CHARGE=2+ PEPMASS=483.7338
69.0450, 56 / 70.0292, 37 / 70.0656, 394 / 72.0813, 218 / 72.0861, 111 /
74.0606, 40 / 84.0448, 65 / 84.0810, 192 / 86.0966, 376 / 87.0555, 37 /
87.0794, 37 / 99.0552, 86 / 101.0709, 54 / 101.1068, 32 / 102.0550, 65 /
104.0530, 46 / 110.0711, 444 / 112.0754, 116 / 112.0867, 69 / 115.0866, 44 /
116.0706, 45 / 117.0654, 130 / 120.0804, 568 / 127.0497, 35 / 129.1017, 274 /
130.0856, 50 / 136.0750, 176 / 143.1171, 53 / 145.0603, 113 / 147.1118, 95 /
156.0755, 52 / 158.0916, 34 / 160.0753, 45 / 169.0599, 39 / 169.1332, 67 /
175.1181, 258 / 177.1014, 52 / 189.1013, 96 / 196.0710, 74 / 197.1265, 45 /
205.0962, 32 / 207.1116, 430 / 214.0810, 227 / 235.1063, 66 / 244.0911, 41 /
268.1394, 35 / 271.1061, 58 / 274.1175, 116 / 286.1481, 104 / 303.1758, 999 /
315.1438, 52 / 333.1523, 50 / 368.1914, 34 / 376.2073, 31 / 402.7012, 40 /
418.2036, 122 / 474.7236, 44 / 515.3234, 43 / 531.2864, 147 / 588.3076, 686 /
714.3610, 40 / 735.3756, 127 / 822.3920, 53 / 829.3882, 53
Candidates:
1. GSSFGIDQR | 0.99
Modified residues: none
Molecular formula: C40H63N13O15
Precursor error: -3.7 ppm
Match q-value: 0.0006
Source protein: Uncharacterized protein (NITMOv2_0686, A0A0K2G937)
Location: 42-50
Organism: Nitrospira moscoviensis
Assigned peaks:
84.0448	imm(Q-17)
86.0966	imm(L/I)
101.0709	imm(Q)
112.0867	imm(R-17)
117.0654	a2
120.0804	imm(F)
127.0497	b2-18
145.0603	b2
158.0916	y1-17
175.1181	y1
177.1014	int. FG-28
205.0962	int. FG
207.1116	int. SF-28
214.0810	b3-18
235.1063	int. SF
244.0911	int. DQ
286.1481	y2-17
303.1758	y2
368.1914	y6^2
402.7012	y7-18^2
418.2036	y3
474.7236	p-18^2
531.2864	y4
588.3076	y5
735.3756	y6

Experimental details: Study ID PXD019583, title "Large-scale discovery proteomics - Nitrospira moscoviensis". Taxonomy: Nitrospira moscoviensis. Conditions of this sample: run type: fraction series; strain: M-1; genome: NZ_CP011801.1; material: cells; medium: NOB mineral salts medium with nitrite; setting: membrane bioreactor, steady state; extract: soluble protein fraction, high pH reversed-phase fractionated; fraction: high pH fraction 3. The enzyme used for digestion was trypsin. The mass spectrometer used for acquisition was Q Exactive.